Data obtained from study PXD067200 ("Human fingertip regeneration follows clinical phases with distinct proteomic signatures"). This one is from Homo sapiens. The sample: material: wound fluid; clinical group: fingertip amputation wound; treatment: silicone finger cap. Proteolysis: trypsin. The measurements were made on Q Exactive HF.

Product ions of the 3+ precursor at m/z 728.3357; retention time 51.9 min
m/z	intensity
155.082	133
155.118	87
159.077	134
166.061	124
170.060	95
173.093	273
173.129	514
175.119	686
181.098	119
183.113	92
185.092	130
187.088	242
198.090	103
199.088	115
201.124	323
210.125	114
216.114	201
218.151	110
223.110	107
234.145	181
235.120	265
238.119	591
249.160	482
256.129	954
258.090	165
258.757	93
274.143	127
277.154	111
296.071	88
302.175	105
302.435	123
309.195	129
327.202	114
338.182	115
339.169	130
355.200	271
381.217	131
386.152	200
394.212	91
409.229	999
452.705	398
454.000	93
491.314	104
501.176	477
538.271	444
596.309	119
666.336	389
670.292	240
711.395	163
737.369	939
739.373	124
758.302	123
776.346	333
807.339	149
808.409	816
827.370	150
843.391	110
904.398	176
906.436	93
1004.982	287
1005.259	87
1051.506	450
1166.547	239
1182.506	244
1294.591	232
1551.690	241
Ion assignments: 409.229 is y3; 256.129 is b3-H2O; 737.369 is y6; 808.409 is y7; 175.119 is y1; 173.129 is int. TV-CO; 538.271 is y4; 666.336 is y5; 776.346 is y12 2+; 201.124 is int. TV; 173.093 is b2; 355.200 is b4-H2O; 235.120 is int. PH; 1551.690 is y12; 1166.547 is y9; 1294.591 is y10; 386.152 is int. PC(cam)Q; 258.090 is int. PC(cam); 159.077 is int. TG; 155.082 is b2-H2O; 274.143 is b3; 183.113 is int. TV-H2O
What it could be:
1. ATTVTGTPC(cam)QD(cam)WAAQEPHR (speculative, 35%)
2. something unlisted (fair, 65%)
Precursor neutral mass: 2181.985 Da